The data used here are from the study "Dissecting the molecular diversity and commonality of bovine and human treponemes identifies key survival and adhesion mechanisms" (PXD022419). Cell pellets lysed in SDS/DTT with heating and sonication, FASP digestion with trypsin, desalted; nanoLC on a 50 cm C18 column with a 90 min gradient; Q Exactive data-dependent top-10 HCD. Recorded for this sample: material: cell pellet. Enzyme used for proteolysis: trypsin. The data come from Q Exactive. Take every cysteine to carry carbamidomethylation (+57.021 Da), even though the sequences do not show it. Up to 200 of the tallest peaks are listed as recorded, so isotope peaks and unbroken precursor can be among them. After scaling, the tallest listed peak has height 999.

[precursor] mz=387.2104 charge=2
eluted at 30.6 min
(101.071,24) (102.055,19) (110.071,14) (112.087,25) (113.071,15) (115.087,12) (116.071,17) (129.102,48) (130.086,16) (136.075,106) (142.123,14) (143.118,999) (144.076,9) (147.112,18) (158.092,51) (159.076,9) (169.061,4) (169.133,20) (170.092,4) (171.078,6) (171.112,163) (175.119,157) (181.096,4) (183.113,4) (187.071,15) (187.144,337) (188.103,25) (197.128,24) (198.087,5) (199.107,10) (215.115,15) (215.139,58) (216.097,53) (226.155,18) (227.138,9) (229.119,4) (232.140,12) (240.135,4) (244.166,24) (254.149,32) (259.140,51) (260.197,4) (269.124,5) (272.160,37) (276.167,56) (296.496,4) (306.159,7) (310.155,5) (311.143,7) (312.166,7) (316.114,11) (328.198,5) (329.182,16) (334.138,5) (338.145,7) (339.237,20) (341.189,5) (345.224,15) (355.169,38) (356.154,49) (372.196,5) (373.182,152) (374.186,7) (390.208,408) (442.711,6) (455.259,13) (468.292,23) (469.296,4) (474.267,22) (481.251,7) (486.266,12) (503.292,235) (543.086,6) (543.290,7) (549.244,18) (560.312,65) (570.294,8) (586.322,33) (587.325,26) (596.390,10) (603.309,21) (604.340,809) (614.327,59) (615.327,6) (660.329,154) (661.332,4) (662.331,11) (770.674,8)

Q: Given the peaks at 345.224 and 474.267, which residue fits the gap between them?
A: Spacing 129.043 -> glutamate (E), residue mass 129.043.

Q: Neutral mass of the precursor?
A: Subtract 1.00728 from the m/z and multiply the result by 2: 772.406 Da.

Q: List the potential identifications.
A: IGEELGR, probability 0.99

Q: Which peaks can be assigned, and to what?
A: 175.119 y1+, 232.140 y2+, 345.224 y3+, 474.267 y4+, 603.309 y5+, 660.329 y6+, 171.112 b2+, 158.092 y1-NH3+, 215.115 y2-NH3+, 328.198 y3-NH3+, 143.118 a2+, 272.160 a3+, 316.114 internal GEE, 102.055 imm(E), 112.087 imm(R-NH3), 661.332 y6+ M+1

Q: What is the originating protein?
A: Large ribosomal subunit protein uL18 (rplR, A0AA87NSZ9, Treponema medium), residues 77 to 83.